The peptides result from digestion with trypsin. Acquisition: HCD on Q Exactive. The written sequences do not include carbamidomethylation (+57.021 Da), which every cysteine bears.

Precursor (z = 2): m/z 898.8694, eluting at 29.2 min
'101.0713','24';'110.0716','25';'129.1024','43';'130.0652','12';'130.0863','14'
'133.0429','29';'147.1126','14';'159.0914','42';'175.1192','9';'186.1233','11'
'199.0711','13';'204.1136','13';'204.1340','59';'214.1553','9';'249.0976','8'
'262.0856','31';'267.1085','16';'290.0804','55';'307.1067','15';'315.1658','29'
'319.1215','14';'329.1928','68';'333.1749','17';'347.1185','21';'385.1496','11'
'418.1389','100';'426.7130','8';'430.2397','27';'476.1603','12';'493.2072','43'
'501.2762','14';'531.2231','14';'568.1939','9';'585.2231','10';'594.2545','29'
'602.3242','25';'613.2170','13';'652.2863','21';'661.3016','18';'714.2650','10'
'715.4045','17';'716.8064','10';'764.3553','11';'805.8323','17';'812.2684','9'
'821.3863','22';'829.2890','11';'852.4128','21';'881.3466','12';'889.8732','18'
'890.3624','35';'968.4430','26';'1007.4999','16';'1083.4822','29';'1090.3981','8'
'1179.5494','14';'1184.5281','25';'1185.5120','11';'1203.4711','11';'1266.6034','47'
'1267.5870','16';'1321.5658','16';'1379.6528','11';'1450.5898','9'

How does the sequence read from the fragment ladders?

The precursor, m/z 898.8694 with charge state 2+, has neutral mass 1795.724 Da.

The y ladder begins at 19.018 (water plus a proton) and is read from the C-terminus:
y1 147.1126: +128.0948 = K
y2 204.1340: +57.0214 = G
y3 333.1749: +129.0409 = E
y4 493.2072: +160.0323 = C(+57.02)
y5 594.2545: +101.0473 = T
y7 764.3553: +170.1008 = tentatively A + V, or G + L/I, order unknown
y8 821.3863: +57.0310 = G
y9 968.4430: +147.0567 = F
y10 1083.4822: +115.0392 = D
y11 1184.5281: +101.0459 = T
Gap between the last y ion and the whole peptide (MH+): 612.20 = a gap that this step does not resolve

b series | from N-terminus | start H+ (1.007):
b2 347.1185: +346.1112 = tentatively C(+57.02) + W, order unknown
b3 476.1603: +129.0418 = E
b4 613.2170: +137.0567 = H
b5 714.2650: +101.0480 = T
b6 829.2890: +115.0240 = D
b(n) 1090.3981: +261.1091 = tentatively F + N, order unknown
b(n) 1203.4711: +113.0730 = L/I

From b 1090.3981, y 764.3553 and the neutral mass: 57.01 = G

The steps fix <gap 346.1112>EHTDFGGLTCEGK, where a mass stands for residues that they leave open. Leu and Ile weigh the same, so both are written L.

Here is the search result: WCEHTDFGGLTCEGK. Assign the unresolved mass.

The gap of 346.1112 is WC[+57.0215], calculated 346.110.
Whole peptide: calculated 1795.729 Da, measured 1795.724.

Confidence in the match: almost certain
Ion assignments: 110.07 (Imm-H), 129.10 (y1-H2O), 130.09 (y1-NH3), 133.04 (Imm-C(cam)), 147.11 (y1), 159.09 (Imm-W), 186.12 (y2-H2O), 204.13 (y2), 249.10 (int(EH-H2O)), 262.09 (int(TC)), 267.11 (int(EH)), 315.17 (y3-H2O), 319.12 (a2), 333.17 (y3), 347.12 (b2), 476.16 (b3), 493.21 (y4), 585.22 (a4), 594.25 (y5), 613.22 (b4), 652.29 (y12-H2O²⁺), 661.30 (y12²⁺), 714.27 (b5), 716.81 (y13-H2O²⁺), 764.36 (y7), 805.83 (y14²⁺), 821.39 (y8), 829.29 (b6), 889.87 (precursor-H2O²⁺), 890.36 (precursor-NH3²⁺), 968.44 (y9), 1083.48 (y10), 1090.40 (b9), 1184.53 (y11), 1203.47 (b10), 1321.57 (y12)
Probably mixed in: CEQISGDYELTATPGR (2+), giving 175.12 (y1), 290.08 (b2), 329.19 (y3), 418.14 (b3), 430.24 (y4), 501.28 (y5), 531.22 (b4), 602.32 (y6), 715.40 (y7)